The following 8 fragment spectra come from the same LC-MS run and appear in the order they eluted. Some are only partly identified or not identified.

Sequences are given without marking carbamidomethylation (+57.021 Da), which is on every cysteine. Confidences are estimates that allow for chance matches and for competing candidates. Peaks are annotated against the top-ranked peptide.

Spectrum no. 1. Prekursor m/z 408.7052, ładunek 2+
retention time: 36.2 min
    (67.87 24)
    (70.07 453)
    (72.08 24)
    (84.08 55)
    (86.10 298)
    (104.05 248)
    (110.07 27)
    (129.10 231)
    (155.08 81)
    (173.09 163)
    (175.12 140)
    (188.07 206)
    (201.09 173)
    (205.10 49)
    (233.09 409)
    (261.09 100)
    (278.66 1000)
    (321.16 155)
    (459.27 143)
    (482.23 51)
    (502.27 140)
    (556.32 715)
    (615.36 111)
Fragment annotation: {"175.12": "y1", "459.27": "y4", "556.32": "y5", "278.66": "y5^2", "261.09": "b2", "233.09": "a2", "155.08": "internal-PG", "70.07": "immonium P", "72.08": "immonium V", "104.05": "immonium M"}
Leading candidate: MEPGVQR (confidence 45%)
Neutral mass: 815.396 Da

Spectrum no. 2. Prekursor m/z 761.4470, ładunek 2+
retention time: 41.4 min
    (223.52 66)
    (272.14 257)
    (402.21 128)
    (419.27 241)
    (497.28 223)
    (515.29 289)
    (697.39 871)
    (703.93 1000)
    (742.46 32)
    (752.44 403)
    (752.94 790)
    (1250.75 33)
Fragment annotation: -
Leading candidate: no confident match
Neutral mass: 1520.879 Da

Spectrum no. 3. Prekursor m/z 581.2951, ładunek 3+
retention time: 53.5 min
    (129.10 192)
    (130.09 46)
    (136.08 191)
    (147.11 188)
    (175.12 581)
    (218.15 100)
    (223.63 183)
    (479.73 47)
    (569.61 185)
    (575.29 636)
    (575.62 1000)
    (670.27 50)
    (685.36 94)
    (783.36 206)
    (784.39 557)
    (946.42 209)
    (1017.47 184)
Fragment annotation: {"175.12": "y1", "223.63": "y3^2", "479.73": "y7^2", "685.36": "b6", "784.39": "b13^2", "575.29": "precursor-H2O^3", "575.62": "precursor-NH3^3", "136.08": "immonium Y"}
Leading candidate: QALRSEVPHYDRDR (confidence 80%)
Neutral mass: 1740.863 Da

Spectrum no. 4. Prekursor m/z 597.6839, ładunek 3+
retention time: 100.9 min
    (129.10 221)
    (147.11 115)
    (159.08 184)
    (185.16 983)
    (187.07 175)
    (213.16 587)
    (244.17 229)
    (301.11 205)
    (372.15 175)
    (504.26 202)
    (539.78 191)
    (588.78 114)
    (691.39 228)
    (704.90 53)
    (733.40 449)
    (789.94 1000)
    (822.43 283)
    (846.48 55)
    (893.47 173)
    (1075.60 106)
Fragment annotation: {"147.11": "y1", "1075.60": "y10", "704.90": "y13^2", "733.40": "y14^2", "789.94": "y15^2", "846.48": "y16^2", "213.16": "b2", "129.10": "y1-H2O", "185.16": "a2"}
Leading candidate: VLLGPHVSEKATVLAEK (confidence 90%)
Calculated mass: 1790.0302 Da
Mass error: -0.2 ppm
Protein match: Large ribosomal subunit protein uL23 (rplW, Q88QN3)
Neutral mass: 1790.030 Da
Order taken from the database: P5-V7, S8-E16

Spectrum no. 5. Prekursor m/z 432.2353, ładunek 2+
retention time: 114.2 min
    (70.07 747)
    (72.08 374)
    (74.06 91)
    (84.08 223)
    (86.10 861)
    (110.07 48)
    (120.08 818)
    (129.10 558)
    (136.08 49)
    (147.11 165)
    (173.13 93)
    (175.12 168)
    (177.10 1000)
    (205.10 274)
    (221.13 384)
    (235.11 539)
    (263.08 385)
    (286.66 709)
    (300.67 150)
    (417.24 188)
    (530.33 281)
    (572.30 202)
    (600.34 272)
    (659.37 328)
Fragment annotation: {"175.12": "y1", "417.24": "y3", "530.33": "y4", "659.37": "y5", "205.10": "b2", "177.10": "a2", "86.10": "immonium L/I", "120.08": "immonium F"}
Leading candidate: GFEIIER (confidence 80%)
Neutral mass: 862.456 Da

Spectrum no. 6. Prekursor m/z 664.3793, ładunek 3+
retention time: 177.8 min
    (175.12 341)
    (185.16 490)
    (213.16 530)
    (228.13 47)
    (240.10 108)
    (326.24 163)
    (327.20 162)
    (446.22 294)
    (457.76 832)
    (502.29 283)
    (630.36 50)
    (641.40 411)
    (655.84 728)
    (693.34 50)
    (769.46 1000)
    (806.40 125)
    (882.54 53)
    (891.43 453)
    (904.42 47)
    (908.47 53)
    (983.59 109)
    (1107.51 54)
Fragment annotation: -
Leading candidate: no confident match
Neutral mass: 1990.116 Da

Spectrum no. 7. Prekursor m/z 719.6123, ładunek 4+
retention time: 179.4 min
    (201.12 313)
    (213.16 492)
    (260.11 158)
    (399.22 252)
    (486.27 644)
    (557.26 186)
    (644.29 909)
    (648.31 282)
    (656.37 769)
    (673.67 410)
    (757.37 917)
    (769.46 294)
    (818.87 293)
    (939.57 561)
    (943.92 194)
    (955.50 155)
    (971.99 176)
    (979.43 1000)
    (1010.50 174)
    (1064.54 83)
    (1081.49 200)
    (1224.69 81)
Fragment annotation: -
Leading candidate: unassigned
Neutral mass: 2874.420 Da
Some peaks fit a peptide that may have been co-isolated: VLADVGLLGLPNAGK (2+, m/z 718.93): b2 213.16, b4 399.22, y5 486.27, y7 656.37, y8 769.46, y10 939.57, y13 1224.69

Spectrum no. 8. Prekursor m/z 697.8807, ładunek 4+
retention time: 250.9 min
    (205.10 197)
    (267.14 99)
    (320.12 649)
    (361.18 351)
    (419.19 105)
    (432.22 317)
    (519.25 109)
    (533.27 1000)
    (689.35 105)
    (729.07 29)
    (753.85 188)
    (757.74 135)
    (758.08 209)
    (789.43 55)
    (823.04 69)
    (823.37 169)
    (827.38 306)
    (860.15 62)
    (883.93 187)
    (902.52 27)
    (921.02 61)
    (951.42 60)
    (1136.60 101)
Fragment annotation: {"789.43": "y7", "902.52": "y8", "757.74": "y21^3", "205.10": "b2", "320.12": "b3", "419.19": "b4", "758.08": "y21^3 isotope"}
Leading candidate: GFDVVSGGTENHLFLLSLIKQEISGK (confidence 45%); else GFDVVSGGTQNHLFLLSLIKQEISGK picked at isotope +1 (confidence 15%)
Neutral mass: 2787.494 Da

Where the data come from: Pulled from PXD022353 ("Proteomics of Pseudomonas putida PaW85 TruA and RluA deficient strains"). The sample under study is from Pseudomonas putida KT2440. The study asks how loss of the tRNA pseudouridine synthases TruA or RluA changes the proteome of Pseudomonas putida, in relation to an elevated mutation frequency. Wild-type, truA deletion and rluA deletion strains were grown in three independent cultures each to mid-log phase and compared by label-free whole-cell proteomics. Sample conditions: strain: PaW85 (KT2440 isogenic); material: whole cells; genotype: truA deletion; medium: M9 glucose + casamino acids; time: mid-log phase. Protease for the digest: trypsin. Run on LTQ Orbitrap XL.